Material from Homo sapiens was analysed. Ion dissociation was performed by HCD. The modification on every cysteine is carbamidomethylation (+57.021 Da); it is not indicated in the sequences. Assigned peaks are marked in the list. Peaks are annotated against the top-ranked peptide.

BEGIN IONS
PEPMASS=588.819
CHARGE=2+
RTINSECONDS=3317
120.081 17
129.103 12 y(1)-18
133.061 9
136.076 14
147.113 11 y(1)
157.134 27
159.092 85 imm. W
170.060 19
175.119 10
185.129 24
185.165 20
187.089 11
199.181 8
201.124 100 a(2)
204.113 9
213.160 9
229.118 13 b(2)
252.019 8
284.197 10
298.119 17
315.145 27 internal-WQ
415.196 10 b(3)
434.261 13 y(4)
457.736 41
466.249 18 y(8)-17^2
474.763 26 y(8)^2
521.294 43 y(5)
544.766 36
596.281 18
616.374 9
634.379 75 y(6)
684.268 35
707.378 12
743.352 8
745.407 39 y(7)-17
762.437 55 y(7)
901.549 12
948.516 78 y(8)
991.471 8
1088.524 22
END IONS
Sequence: DIWQLSSSLK
Estimated confidence: high, 99%
Runners-up: n/a
Modifications: none; Formula: C53H85N13O17; Monoisotopic mass: 1175.6186 Da; Bonds covered: 6 of 9; From protein: Signal peptidase complex subunit 2 (SPCS2, Q15005); Protein positions: 155-164; Precursor neutral mass: 1175.623 Da; Order not shown by the fragments: D1-I2, S7-L9